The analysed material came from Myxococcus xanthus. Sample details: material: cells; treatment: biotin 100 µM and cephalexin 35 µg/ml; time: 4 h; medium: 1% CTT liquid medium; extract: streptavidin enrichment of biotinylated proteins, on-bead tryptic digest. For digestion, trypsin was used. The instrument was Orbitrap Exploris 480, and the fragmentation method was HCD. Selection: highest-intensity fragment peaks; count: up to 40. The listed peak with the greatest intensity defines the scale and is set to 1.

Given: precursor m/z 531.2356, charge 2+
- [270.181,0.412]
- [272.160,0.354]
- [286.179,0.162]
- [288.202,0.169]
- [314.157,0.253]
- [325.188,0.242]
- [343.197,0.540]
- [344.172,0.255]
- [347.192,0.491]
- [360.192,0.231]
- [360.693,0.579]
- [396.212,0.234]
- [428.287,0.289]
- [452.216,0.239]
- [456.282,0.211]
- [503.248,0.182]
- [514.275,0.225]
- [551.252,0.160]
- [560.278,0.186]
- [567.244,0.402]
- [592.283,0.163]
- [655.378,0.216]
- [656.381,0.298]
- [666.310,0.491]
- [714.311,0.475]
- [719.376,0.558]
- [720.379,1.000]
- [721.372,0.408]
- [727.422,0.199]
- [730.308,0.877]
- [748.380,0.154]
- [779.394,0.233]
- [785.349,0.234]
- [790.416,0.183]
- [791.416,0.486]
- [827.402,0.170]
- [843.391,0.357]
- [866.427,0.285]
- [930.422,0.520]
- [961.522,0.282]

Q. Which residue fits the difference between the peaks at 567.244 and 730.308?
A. The spacing of 163.064 matches tyrosine (Y), whose residue mass is 163.063.

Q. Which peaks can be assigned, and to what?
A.
- y4, 452.216
- y5 +D, 567.244
- y6 +Y, 730.308
- y7 +I, 843.391
- y8 +S, 930.422
- y5-64, 503.248
- y6-64, 666.310
- y7-64, 779.394
- y8-64, 866.427

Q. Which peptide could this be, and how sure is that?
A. MSIYDASM(+15.99)K (prob. 99%)

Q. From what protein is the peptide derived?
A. Aconitate hydratase (acnA, A0A7Y4IGI1), residues 766 to 774; the same sequence is also encoded elsewhere (other genes: 1).

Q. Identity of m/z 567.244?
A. The signal at m/z 567.244 corresponds to y5, namely the last 5 residues (DASMK), charge 1+.

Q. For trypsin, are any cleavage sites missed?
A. Missed sites: 0.